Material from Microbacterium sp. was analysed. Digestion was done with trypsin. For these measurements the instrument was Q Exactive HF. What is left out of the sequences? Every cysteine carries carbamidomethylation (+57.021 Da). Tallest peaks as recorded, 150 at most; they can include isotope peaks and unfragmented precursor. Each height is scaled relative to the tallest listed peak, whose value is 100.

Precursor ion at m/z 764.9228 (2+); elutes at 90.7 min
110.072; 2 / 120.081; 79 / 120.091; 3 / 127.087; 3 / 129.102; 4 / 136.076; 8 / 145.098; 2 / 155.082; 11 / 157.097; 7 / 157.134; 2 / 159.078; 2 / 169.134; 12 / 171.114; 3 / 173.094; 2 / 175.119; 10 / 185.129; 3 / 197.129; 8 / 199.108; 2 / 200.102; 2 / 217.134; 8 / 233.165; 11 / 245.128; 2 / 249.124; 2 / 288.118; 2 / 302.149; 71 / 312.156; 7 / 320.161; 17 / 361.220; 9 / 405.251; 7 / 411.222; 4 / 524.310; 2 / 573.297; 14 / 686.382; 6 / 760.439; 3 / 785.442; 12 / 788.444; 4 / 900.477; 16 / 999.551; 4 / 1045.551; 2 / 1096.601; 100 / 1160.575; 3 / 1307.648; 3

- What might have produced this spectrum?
  ATFIPVDVLPDSVR
Posterior probability: 99%

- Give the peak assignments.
  1096.601 (y10) | 120.081 (imm F) | 302.149 (b3-H2O) | 320.161 (b3) | 900.477 (y8) | 573.297 (y5) | 169.134 (int(PV-CO)) | 785.442 (y7) | 155.082 (b2-H2O) | 175.119 (y1) | 361.220 (y3) | 197.129 (int(PV)) | 312.156 (int(PVD)) | 686.382 (y6) | 999.551 (y9) | 411.222 (int(PVDV)) | 249.124 (int(TF)) | 524.310 (int(PVDVL)) | 145.098 (a2) | 173.094 (b2)

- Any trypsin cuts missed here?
  No missed sites.

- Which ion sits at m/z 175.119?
  Peak m/z 175.119 -> y1: the last residue (R), charge 1+.